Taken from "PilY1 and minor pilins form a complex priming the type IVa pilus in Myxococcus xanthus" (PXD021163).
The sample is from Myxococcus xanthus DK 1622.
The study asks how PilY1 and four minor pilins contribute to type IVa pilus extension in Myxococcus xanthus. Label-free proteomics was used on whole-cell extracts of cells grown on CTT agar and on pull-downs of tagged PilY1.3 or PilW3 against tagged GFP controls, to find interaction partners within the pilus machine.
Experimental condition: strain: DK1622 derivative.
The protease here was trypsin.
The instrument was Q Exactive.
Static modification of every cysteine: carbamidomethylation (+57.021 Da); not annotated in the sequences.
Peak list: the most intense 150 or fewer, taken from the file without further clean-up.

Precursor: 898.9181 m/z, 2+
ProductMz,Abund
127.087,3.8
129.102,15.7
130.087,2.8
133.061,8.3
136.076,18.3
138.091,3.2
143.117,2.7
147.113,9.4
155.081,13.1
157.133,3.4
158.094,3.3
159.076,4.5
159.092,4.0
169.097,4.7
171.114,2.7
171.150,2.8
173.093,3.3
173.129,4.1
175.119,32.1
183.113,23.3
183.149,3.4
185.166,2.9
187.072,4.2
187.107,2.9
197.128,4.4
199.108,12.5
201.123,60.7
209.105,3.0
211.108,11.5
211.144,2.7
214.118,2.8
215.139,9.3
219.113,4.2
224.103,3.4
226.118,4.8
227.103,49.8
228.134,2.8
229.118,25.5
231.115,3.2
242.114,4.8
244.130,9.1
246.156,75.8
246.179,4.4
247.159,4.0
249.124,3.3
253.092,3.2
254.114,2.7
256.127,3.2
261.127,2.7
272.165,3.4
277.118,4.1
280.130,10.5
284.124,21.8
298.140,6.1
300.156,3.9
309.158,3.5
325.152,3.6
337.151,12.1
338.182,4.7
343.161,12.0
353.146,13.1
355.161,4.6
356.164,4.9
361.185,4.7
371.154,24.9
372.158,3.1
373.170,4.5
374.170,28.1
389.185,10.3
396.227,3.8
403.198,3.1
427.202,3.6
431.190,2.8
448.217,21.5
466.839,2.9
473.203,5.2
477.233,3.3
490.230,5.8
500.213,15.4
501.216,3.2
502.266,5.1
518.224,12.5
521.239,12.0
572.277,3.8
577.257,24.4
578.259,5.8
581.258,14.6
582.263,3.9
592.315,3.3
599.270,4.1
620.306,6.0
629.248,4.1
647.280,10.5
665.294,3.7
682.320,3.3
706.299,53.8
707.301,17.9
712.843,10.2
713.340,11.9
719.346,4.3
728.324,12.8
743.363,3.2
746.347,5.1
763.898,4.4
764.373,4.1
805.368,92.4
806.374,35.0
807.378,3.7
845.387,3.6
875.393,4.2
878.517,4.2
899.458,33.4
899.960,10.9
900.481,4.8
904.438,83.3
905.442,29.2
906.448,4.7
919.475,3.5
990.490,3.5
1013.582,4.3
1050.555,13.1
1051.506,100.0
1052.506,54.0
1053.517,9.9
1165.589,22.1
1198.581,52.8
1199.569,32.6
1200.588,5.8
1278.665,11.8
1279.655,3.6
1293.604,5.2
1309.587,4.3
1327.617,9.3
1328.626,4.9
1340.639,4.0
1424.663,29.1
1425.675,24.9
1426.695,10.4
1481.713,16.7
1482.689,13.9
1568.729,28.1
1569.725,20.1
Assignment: EVSGPEFFVVEESDAR
ID confidence: 0.99
Elemental formula: C79H117N19O29
Monoisotopic mass: 1795.8265 Da
Share of listed intensity explained: 70%
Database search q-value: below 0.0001
Neutral mass: 1795.822 Da
Annotation: 127.087 int GP-CO, 155.081 int GP, 158.094 y1-NH3, 159.076 int DA-CO, 169.097 int VS-H2O, 175.119 y1, 187.072 int DA, 187.107 int VS, 199.108 int PE-CO, 201.123 a2, 211.108 b2-H2O, 224.103 int SGP-H2O, 226.118 int VSG-H2O, 227.103 int PE, 229.118 b2, 242.114 int SGP, 244.130 int VSG, 246.156 y2, 247.159 y2 isotope, 249.124 int EF-CO, 277.118 int EF, 284.124 int GPE, 298.140 b3-H2O, 355.161 b4-H2O, 356.164 int PEF-H2O, 361.185 y3, 371.154 int SGPE, 372.158 int SGPE isotope, 373.170 b4, 374.170 int PEF, 431.190 y4-NH3, 448.217 y4, 521.239 int PEFF, 577.257 y5, 578.259 y5 isotope, 581.258 b6-H2O, 582.263 b6-H2O isotope, 599.270 b6, 620.306 int PEFFV, 706.299 y6, 707.301 y6 isotope, 712.843 y12²⁺, 713.340 y12²⁺ isotope, 728.324 b7-H2O, 746.347 b7, 805.368 y7, 806.374 y7 isotope, 807.378 y7 2nd isotope, 875.393 b8-H2O, 904.438 y8, 905.442 y8 isotope, 906.448 y8 2nd isotope, 1051.506 y9, 1052.506 y9 isotope, 1053.517 y9 2nd isotope, 1198.581 y10, 1309.587 y11-H2O, 1327.617 y11, 1328.626 y11 isotope, 1424.663 y12, 1425.675 y12 isotope, 1481.713 y13, 1568.729 y14, 1569.725 y14 isotope